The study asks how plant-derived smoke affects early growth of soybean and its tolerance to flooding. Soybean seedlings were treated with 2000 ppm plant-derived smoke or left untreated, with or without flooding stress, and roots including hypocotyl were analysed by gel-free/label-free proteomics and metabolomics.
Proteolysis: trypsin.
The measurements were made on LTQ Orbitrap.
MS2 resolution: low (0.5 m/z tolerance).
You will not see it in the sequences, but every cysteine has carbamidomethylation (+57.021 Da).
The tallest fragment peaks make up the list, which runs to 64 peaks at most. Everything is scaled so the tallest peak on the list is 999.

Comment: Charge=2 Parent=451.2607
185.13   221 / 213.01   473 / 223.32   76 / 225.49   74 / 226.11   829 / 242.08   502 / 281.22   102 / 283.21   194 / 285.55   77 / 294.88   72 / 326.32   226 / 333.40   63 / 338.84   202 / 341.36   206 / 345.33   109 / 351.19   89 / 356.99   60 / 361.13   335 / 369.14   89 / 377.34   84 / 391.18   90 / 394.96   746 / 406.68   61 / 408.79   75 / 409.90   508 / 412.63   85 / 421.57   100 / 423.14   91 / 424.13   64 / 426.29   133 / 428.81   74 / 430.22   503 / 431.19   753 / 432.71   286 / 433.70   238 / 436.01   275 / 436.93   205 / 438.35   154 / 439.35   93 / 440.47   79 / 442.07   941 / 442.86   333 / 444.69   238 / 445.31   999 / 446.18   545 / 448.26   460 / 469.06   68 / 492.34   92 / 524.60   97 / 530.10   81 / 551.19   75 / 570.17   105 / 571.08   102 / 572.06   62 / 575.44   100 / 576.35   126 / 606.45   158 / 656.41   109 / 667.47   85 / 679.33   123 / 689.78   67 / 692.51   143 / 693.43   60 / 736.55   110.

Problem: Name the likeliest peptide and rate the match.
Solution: LVLQPQGF
Probability correct: 99%

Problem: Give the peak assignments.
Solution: a2 185.13 | b2 213.01 | y2 223.32 | b3 326.32 | y3 351.19 | p-H2O²⁺ 442.07 | y4 448.26 | b5 551.19 | y5 576.35 | b6 679.33 | b7 736.55

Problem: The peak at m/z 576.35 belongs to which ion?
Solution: That peak, m/z 576.35, is y5: the last 5 residues (QPQGF), charge 1+.

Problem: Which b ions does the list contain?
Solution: b2, b3, b5, b6 and b7.

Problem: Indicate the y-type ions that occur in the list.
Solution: y2, y3, y4 and y5.

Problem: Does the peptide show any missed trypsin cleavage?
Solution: Count: 0.